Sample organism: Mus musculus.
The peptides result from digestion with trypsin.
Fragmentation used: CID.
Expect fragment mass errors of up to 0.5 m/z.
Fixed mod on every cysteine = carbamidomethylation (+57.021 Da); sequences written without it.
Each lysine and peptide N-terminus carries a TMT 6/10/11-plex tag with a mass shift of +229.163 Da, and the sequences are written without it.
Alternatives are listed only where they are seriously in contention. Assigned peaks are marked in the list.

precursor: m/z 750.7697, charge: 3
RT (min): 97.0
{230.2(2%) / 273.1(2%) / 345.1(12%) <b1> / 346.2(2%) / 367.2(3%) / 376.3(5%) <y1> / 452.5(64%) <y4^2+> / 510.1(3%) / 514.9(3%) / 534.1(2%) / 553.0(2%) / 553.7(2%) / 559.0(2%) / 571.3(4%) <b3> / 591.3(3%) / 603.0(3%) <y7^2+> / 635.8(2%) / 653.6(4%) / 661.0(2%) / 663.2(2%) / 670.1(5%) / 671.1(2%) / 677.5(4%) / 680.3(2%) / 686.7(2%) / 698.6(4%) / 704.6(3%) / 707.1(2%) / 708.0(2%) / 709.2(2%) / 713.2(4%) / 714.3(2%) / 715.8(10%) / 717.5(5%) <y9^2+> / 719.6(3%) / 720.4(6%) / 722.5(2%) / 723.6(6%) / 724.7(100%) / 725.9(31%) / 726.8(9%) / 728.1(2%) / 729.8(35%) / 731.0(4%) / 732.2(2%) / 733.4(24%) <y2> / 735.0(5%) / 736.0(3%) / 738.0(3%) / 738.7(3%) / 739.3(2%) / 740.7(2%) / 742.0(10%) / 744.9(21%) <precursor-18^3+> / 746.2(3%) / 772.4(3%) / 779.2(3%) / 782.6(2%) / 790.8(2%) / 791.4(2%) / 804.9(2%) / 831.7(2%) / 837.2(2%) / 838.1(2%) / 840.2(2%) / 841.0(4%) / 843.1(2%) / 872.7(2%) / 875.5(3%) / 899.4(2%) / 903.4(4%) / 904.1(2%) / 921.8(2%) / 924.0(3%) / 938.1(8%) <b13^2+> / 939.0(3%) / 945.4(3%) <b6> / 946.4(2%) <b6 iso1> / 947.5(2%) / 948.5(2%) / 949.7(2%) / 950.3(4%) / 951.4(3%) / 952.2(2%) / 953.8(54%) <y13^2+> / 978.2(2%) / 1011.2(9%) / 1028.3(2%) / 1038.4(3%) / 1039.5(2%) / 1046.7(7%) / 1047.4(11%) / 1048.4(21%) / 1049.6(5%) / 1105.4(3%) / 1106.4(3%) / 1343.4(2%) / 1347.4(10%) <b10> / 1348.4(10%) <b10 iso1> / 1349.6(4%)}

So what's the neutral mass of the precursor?
With 1.00728 as the proton mass, (m/z − 1.00728) × 3 = 2249.287 Da.

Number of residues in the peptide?
14 amino acid residues.

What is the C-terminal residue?
Lysine, symbol K.

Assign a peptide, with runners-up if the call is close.
DPEVFQTVSDGLKK
Confidence in the match: near certain, 99%
Not ruled out: none

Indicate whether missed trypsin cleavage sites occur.
The sequence shows 1: after K13.

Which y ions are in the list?
y1, y2, y4, y7, y9 and y13.